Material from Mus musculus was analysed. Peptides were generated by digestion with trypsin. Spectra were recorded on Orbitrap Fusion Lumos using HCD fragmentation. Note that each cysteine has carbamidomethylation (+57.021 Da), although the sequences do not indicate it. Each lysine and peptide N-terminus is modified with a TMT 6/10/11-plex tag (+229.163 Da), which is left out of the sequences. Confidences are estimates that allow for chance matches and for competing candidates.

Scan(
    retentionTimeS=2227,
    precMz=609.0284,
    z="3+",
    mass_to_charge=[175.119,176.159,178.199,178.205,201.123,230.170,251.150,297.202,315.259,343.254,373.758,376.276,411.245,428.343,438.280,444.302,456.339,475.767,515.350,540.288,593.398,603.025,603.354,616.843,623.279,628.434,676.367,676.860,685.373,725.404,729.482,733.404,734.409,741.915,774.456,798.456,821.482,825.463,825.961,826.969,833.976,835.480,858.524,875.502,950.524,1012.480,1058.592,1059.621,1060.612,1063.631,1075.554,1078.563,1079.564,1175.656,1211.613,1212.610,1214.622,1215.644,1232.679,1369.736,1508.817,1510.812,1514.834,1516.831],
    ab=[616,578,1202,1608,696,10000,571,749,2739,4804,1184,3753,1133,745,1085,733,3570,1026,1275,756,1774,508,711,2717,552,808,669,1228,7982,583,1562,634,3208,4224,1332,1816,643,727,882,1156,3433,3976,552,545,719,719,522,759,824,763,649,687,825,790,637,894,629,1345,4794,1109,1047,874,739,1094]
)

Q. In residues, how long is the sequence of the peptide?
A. The peptide has 12 residues.

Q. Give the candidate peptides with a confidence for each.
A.
1. LIHGGNEETLRK, 99%

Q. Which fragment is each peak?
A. 376.276 is y1 +K, 373.758 is y4++ +TLR, 438.280 is y5++ +E, 1175.656 is y8 +GNE, 1232.679 is y9 +G, 616.843 is y9++, 1369.736 is y10 +H, 685.373 is y10++, 741.915 is y11++ +I, 343.254 is b1 +L, 456.339 is b2 +I, 593.398 is b3 +H, 297.202 is b3++, 821.482 is b6 +GGN, 411.245 is b6++, 950.524 is b7 +E, 475.767 is b7++, 1079.564 is b8 +E, 540.288 is b8++, 725.404 is b11++ +TLR, 515.350 is y2-NH3, 628.434 is y3-NH3, 729.482 is y4-NH3, 858.524 is y5-NH3, 1215.644 is y9-NH3, 676.367 is y10-H2O++, 676.860 is y10-NH3++, 733.404 is y11-NH3++, 315.259 is a1, 428.343 is a2, 603.025 is parent-H2O+++, 603.354 is parent-NH3+++, 251.150 is internal IH, 230.170 is tag ion

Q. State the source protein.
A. Carnitine O-palmitoyltransferase 2, mitochondrial (Cpt2, P52825), residues 306 to 317.